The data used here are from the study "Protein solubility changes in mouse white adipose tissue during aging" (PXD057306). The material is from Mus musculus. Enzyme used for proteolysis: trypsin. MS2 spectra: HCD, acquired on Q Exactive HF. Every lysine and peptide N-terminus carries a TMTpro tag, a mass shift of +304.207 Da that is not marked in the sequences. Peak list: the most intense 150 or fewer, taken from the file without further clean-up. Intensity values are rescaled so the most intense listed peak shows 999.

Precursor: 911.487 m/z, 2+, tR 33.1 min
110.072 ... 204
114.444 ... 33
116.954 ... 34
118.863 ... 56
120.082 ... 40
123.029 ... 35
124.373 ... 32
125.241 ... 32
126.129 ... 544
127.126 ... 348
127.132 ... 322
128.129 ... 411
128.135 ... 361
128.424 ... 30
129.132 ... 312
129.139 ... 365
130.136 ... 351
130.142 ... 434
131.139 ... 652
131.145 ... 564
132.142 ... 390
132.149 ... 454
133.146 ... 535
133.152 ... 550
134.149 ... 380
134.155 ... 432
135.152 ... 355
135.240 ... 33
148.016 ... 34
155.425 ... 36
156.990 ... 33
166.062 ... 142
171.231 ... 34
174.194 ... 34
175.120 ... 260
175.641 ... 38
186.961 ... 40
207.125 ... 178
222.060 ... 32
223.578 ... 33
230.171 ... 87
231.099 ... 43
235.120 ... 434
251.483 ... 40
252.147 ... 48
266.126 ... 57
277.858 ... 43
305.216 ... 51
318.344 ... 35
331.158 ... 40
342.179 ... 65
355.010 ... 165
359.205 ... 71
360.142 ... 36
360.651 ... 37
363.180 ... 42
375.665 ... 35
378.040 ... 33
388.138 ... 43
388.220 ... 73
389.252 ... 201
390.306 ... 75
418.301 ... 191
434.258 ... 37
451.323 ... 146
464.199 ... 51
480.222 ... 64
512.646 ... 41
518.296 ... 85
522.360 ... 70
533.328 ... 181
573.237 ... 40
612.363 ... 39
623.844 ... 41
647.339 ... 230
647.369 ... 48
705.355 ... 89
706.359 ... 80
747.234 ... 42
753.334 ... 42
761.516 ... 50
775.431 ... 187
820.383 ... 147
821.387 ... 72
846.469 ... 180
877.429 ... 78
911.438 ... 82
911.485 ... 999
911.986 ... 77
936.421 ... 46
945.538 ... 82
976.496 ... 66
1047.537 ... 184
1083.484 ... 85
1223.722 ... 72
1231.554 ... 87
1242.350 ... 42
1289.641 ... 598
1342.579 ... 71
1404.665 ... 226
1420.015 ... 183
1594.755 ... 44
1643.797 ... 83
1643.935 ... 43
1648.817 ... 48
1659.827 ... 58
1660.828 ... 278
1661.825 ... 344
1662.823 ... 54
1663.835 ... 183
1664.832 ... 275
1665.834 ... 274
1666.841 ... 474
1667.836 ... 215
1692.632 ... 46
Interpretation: LDNQAVTEEELTR, probability 0.99
Molecular formula: C70[13C]7H129N19[15N]2O29
Calculated monoisotopic mass: 1820.9441 Da
Explained intensity: 64%
Cleavages seen: 10 of 12
From protein: Cilia- and flagella-associated protein 410 (Cfap410, Q8C6G1)
Position in protein: 121-133
Order taken from the database: T7-E8, L11-T12
What each peak is: 126.129 tag reporter, 127.126 tag reporter, 127.132 tag reporter, 128.129 tag reporter, 128.135 tag reporter, 129.132 tag reporter, 129.139 tag reporter, 130.136 tag reporter, 130.142 tag reporter, 131.139 tag reporter, 131.145 tag reporter, 132.142 tag reporter, 132.149 tag reporter, 133.146 tag reporter, 133.152 tag reporter, 134.149 tag reporter, 134.155 tag reporter, 135.152 tag reporter, 175.120 y1, 305.216 whole tag, 360.142 int(TEE), 388.138 int(EEE), 389.252 y3, 390.306 a1, 418.301 b1, 518.296 y4, 533.328 b2, 647.339 y5, 647.369 b3, 775.431 b4, 846.469 b5, 877.429 y7, 911.485 p^2+, 911.986 p^2+ 13C, 945.538 b6, 976.496 y8, 1047.537 y9, 1289.641 y11, 1404.665 y12